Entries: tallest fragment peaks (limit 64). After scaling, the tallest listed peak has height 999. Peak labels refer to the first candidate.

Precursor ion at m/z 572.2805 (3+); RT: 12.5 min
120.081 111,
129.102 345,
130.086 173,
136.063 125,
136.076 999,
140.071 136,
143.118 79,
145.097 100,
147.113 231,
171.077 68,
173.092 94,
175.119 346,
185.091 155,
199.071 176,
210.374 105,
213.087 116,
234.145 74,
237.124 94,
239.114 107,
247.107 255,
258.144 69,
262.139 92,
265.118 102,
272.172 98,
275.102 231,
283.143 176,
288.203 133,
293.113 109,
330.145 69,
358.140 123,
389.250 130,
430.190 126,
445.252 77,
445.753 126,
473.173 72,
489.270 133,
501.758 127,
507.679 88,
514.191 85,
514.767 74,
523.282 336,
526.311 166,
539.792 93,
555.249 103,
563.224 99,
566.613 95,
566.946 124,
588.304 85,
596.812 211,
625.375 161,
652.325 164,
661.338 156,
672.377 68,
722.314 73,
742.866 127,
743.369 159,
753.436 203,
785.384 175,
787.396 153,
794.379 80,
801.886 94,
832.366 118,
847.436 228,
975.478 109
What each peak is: [(175.119, "y1 +R"), (288.203, "y2 +L"), (389.250, "y3 +T"), (526.311, "y4 +H"), (625.375, "y5 +V"), (753.436, "y6 +Q"), (445.753, "y7++ +H"), (489.270, "y8++ +S"), (539.792, "y9++ +T"), (596.812, "y10++ +N"), (661.338, "y11++ +E"), (742.866, "y12++ +Y"), (588.304, "y10-NH3++"), (652.325, "y11-H2O++"), (213.087, "b2-H2O"), (136.076, "imm. Y"), (743.369, "y12++ isotope")]
Putative peptide: ETYENTSHQVHTLR
Assignment confidence: secure
PTMs: none | Precursor error: +7.3 ppm | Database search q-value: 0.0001 | Source protein: Formin-like protein 3 (FMNL3, Q8IVF7) | Position in protein: 442-455 | Taxon: Homo sapiens | Order taken from the database: E1-T2

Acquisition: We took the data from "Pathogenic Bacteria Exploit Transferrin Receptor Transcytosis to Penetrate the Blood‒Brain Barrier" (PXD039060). This sample is of Homo sapiens origin. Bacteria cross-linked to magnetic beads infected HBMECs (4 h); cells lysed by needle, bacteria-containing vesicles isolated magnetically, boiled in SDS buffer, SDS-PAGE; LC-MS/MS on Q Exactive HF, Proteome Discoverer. Recorded for this sample: strain: HBMEC (human brain microvascular endothelial cells). Proteins were proteolysed with trypsin. Recorded with HCD fragmentation (instrument: Q Exactive HF).